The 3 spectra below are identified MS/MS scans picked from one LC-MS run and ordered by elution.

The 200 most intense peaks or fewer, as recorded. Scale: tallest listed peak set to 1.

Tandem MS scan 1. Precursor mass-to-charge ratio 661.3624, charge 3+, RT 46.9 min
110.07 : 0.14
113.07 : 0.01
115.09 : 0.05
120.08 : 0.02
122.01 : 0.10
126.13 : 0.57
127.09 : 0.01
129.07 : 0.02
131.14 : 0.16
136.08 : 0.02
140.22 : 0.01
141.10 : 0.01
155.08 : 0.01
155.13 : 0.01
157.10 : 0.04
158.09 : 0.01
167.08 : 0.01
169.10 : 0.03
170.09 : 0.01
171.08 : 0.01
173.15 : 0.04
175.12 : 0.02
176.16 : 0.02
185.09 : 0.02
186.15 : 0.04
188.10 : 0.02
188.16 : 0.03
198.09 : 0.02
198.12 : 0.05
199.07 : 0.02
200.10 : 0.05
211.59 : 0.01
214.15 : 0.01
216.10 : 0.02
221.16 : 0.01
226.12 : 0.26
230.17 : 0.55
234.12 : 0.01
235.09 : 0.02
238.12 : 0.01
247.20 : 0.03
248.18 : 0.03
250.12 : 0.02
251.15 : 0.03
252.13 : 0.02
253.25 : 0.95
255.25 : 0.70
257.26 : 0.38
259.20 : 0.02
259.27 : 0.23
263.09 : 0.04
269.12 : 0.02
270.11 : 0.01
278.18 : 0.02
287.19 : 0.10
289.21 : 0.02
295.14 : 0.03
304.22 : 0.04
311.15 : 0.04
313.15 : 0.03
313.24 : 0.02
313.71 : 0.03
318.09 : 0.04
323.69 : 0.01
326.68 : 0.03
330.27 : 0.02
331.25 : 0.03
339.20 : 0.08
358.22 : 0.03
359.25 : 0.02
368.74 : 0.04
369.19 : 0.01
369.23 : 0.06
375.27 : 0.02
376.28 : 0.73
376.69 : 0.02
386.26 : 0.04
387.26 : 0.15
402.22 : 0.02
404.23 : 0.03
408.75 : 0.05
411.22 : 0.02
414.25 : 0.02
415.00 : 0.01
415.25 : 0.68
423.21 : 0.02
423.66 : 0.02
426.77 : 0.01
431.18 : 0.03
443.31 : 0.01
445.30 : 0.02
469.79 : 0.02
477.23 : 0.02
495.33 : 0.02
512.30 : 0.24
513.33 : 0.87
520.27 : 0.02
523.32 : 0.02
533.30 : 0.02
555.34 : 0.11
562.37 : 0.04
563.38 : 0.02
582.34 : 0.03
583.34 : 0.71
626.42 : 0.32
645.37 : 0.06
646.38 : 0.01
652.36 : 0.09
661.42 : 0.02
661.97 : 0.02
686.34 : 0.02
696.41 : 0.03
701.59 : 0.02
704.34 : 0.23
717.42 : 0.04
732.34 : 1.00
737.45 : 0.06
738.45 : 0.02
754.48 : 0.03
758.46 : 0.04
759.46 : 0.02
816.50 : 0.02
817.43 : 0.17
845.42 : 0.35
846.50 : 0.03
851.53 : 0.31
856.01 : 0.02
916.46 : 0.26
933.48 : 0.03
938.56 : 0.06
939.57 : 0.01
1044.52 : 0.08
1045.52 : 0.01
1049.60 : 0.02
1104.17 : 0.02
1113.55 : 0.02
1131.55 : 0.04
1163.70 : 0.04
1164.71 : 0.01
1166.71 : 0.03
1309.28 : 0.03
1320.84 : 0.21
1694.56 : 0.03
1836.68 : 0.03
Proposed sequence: [+229.1629]-GQPAC[+45.9877]LAQSPQLHK[+229.1629]
Match confidence: 0.90
Peak identities: y1 +K[+229.1629] (376.28), y2 +H (513.33), y3 +L (626.42), y3 2+ (313.71), y4 +Q (754.48), y5 +P (851.53), y6 +S (938.56), y6 2+ (469.79), b1 +[+229.1629]-G (287.19), b2 +Q (415.25), b3 +P (512.30), b4 +A (583.34), b5 +C[+45.9877] (732.34), b6 +L (845.42), b7 +A (916.46), b8 +Q (1044.52), b9 +S (1131.55), y1-NH3 (359.25), y2-H2O (495.33), y4-NH3 (737.45), y4-NH3 2+ (369.23), y7-NH3 (1049.60), b9-H2O (1113.55), a1 (259.20), a2 (387.26), a4 (555.34), a5 (704.34), a6 (817.43), int PA-CO (141.10), int SP-CO (157.10), int SP-H2O (167.08), int PA (169.10), int SP (185.09), int QS-CO (188.10), int QS-H2O (198.09), int QP-CO (198.12), int AQ (200.10), int QS (216.10), int QP (226.12), int C[+45.9877]L-CO (235.09), int LH (251.15), int C[+45.9877]L (263.09), int QSP-H2O (295.14), int QSP (313.15), int PAC[+45.9877] (318.09), int PQL (339.20), int PAC[+45.9877]L (431.18), imm(H) (110.07), whole tag (230.17), reporter (126.13), reporter (131.14), y4-NH3 isotope (738.45), y6 isotope (939.57), b8 isotope (1045.52)

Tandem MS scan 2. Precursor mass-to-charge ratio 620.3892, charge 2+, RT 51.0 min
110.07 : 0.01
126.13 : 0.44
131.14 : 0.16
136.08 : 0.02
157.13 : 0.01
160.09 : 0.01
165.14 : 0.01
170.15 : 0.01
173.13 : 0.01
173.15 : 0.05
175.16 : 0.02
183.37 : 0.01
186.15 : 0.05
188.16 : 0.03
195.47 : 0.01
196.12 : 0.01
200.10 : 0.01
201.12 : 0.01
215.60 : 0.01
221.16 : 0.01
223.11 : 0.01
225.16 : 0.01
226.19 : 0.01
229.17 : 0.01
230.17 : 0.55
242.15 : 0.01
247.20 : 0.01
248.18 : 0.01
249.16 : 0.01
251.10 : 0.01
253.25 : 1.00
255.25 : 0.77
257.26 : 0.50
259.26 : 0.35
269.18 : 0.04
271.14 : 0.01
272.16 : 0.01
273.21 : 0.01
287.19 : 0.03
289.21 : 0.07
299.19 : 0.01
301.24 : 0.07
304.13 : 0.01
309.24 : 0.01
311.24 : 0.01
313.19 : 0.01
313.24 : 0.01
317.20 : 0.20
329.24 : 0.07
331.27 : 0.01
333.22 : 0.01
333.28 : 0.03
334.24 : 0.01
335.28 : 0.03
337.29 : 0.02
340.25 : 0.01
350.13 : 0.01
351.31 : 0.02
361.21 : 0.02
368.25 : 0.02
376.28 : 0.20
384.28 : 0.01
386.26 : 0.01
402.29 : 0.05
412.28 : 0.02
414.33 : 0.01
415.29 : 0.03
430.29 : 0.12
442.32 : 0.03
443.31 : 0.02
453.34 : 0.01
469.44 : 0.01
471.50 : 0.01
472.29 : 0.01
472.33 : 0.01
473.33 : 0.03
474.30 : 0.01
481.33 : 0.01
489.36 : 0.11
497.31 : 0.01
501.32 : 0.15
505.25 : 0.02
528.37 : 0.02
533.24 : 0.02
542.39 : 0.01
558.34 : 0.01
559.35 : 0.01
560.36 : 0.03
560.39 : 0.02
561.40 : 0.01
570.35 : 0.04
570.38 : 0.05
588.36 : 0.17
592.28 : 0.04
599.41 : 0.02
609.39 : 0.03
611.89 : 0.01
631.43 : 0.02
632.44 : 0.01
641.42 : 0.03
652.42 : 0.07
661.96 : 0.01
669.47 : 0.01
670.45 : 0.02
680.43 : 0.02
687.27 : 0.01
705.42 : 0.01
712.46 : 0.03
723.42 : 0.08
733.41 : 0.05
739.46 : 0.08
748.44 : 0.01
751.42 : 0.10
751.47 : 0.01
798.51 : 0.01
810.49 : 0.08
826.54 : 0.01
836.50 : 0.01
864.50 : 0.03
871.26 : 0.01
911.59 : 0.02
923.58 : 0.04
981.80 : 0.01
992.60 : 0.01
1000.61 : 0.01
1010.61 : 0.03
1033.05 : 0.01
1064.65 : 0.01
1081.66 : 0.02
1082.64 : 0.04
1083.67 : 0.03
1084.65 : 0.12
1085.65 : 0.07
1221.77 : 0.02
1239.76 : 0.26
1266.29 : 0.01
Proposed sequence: (+229.16)-SLASYIK(+229.16)
Match confidence: 0.99
Modifications: a TMT 6/10/11-plex tag on the N-terminus and a TMT 6/10/11-plex tag on K7
Chemical formula: C52[13C]8H100N10[15N]2O15
Peak identities: y1 +K(+229.16) (376.28), y2 +I (489.36), y3 +Y (652.42), y4 +S (739.46), y5 +A (810.49), y6 +L (923.58), b1 +(+229.16)-S (317.20), b2 +L (430.29), b3 +A (501.32), b4 +S (588.36), b5 +Y (751.42), b6 +I (864.50), b2-H2O (412.28), b4-H2O (570.35), b5-H2O (733.41), a1 (289.21), a2 (402.29), a3 (473.33), a4 (560.36), a5 (723.42), int LAS (272.16), imm(Y) (136.08), whole tag (230.17), reporter (126.13), reporter (131.14)

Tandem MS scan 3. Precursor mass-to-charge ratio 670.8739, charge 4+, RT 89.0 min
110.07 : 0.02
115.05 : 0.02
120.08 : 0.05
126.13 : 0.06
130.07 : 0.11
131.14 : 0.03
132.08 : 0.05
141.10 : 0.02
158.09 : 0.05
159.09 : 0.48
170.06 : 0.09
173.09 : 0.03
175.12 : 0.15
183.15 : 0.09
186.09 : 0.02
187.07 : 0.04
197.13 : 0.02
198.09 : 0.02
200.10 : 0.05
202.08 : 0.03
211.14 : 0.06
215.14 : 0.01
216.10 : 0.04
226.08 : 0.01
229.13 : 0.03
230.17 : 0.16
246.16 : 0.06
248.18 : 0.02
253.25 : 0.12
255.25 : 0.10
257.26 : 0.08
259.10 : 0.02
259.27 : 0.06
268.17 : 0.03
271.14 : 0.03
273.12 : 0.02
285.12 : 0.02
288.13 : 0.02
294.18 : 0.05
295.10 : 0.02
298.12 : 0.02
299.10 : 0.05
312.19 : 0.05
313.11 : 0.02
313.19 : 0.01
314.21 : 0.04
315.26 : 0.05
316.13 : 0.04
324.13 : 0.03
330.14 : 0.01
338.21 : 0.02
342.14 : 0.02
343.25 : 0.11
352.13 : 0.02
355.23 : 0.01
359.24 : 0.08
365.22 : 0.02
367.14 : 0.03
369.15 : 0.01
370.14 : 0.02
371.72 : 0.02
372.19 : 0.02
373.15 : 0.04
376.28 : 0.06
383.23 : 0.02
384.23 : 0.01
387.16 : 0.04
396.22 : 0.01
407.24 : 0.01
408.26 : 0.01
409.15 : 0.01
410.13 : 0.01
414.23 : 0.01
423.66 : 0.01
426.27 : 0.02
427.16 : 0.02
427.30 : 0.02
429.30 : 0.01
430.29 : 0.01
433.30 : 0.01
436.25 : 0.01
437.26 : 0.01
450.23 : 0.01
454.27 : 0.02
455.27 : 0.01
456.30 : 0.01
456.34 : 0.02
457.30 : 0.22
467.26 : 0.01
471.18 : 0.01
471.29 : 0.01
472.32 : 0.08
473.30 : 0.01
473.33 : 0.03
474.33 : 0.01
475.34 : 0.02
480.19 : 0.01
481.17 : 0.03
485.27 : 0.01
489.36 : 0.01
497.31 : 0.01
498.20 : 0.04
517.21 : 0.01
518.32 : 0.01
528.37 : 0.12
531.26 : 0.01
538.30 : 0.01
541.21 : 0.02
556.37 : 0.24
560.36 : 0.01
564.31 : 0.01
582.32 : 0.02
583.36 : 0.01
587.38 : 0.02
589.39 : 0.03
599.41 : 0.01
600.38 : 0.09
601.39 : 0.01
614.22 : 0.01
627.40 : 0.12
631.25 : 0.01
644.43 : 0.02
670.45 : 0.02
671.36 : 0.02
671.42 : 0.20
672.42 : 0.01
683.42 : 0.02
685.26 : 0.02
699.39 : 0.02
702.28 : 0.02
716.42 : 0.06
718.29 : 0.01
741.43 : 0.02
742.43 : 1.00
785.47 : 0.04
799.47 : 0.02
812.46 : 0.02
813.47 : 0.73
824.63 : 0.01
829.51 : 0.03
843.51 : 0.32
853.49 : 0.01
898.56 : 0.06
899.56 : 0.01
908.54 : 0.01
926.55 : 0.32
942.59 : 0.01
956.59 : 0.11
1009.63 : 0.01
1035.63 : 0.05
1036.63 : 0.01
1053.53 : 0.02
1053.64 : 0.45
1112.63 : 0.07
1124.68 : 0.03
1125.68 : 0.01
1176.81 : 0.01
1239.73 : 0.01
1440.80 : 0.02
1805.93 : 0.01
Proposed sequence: (+229.16)-LNVADAIWEGGSNAPLTAAQILAR
Match confidence: 0.99
Modifications: a TMT 6/10/11-plex tag on the N-terminus
Chemical formula: C116[13C]4H195N32[15N]O36
Peak identities: y1 +R (175.12), y2 +A (246.16), y3 +L (359.24), y4 +I (472.32), y5 +Q (600.38), y8 +TAA (843.51), y9 +L (956.59), y10 +P (1053.64), y11 +A (1124.68), b1 +(+229.16)-L (343.25), b2 +N (457.30), b3 +V (556.37), b4 +A (627.40), b5 +D (742.43), b6 +A (813.47), b7 +I (926.55), b8 +W (1112.63), y1-NH3 (158.09), y2-NH3 (229.13), y5-NH3 (583.36), y10-H2O (1035.63), y10-H2O 2+ (518.32), b7-H2O (908.54), a1 (315.26), a2 (429.30), a3 (528.37), a4 (599.41), a6 (785.47), a7 (898.56), int GG (115.05), int TA (173.09), int PL-CO (183.15), int NA (186.09), int AD (187.07), int LT-H2O (197.13), int AQ (200.10), int SN (202.08), int PL (211.14), int LT (215.14), int GSN (259.10), int AAQ (271.14), int SNA (273.12), int WE-CO (288.13), int PLT-H2O (294.18), int PLT (312.19), int AQI (313.19), int WE (316.13), int GSNA (330.14), int QIL (355.23), int TAAQ (372.19), int WEG (373.15), int APLT (383.23), int AAQI (384.23), int NAPL (396.22), int AQIL (426.27), int PLTAA (454.27), int PLTAAQ (582.32), imm(W) (159.09), whole tag (230.17), reporter (126.13), reporter (131.14), int PLTAA isotope (455.27), y4 isotope (473.33), y4 2nd isotope (474.33), y5 isotope (601.39), a7 isotope (899.56), y10-H2O isotope (1036.63), y11 isotope (1125.68)

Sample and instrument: Sample species: Lathyrus oleraceus subsp. oleraceus. Conditions of this sample: material: seed protein isolate. Protease: trypsin. The spectra were recorded on Q Exactive.